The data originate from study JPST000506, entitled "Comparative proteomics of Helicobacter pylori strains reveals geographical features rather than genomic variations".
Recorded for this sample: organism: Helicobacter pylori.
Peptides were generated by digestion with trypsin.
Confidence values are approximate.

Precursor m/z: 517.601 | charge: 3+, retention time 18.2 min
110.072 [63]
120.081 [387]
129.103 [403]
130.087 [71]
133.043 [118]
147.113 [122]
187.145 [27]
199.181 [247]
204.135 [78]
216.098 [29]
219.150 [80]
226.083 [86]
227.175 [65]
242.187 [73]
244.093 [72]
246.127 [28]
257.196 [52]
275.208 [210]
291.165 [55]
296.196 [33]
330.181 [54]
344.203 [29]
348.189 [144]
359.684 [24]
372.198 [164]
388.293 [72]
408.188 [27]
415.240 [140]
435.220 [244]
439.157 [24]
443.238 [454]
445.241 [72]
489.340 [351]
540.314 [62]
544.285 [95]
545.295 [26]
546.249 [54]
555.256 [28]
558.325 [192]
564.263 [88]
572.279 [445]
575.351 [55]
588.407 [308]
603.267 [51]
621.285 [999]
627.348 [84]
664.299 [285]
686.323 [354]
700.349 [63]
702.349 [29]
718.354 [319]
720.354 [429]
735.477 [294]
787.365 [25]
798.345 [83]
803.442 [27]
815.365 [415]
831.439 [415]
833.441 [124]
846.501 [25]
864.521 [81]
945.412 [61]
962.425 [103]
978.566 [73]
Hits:
1. KSQTLC[+57.0215]IVGESGSGK (confidence 99%)
Theoretical neutral mass: 1549.7770 Da; Matched intensity: 43%; Bond coverage: 11 of 14; Neutral mass: 1549.781 Da; Residues the ladder does not order: K1-T4
Ions assigned: 621.285 = y7; 720.354 = y8; 831.439 = b7; 129.103 = y1-H2O; 718.354 = b6; 435.220 = y5; 558.325 = b5; 348.189 = y4; 833.441 = y9; 147.113 = y1; 133.043 = immonium C(cam); 564.263 = y6; 204.135 = y2; 445.241 = b4; 130.087 = y1-NH3; 700.349 = b6-H2O; 540.314 = b5-H2O; 291.165 = y3; 330.181 = y4-H2O; 546.249 = y6-H2O; 603.267 = y7-H2O; 702.349 = y8-H2O; 803.442 = a7; 359.684 = b6 2+
Further peaks fit a co-eluting peptide: RTNAENEFVTIKK, 3+, precursor 517.28. Ions: 275.208 = y2; 372.198 = b3; 388.293 = y3; 443.238 = b4; 489.340 = y4; 572.279 = b5; 588.407 = y5; 686.323 = b6; 735.477 = y6; 815.365 = b7; 864.521 = y7; 978.566 = y8